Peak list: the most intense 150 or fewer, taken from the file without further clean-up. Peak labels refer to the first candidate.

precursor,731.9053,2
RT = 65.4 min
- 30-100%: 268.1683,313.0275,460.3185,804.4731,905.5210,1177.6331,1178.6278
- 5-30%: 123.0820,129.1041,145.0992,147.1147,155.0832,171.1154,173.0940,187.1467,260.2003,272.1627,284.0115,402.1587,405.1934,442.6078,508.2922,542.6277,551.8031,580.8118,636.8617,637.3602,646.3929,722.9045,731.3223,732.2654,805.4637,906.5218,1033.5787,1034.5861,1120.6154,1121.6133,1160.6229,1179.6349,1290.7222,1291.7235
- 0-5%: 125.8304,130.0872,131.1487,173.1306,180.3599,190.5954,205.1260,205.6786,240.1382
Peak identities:
y1-H2O: 129.1041
y1-NH3: 130.0872
a2: 145.0992
y1: 147.1147
b2-H2O: 155.0832
internal-LG: 171.1154
b2: 173.0940
y2: 260.2003
b3-H2O: 268.1683
internal-TLG: 272.1627
y4: 460.3185
y9-H2O 2+: 508.2922
y10-H2O 2+: 551.8031
y11-NH3 2+: 580.8118
y12-H2O 2+: 636.8617
y12-H2O 2+ iso1: 637.3602
precursor-H2O 2+: 722.9045
y7: 804.4731
y8: 905.5210
y8 iso1: 906.5218
y9: 1033.5787
y9 iso1: 1034.5861
y10: 1120.6154
y10 iso1: 1121.6133
y11: 1177.6331
y11 iso1: 1178.6278
y11 iso2: 1179.6349
y12: 1290.7222
y12 iso1: 1291.7235
Interpretation: ATLGSQTSAWSILK (99%)
Precursor error: +9.1 ppm; Bond coverage: 9 of 13; Species: Homo sapiens; Observed mass: 1461.796 Da

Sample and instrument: The sample originates from Homo sapiens. Digestion protease: trypsin. Ion dissociation was performed by HCD.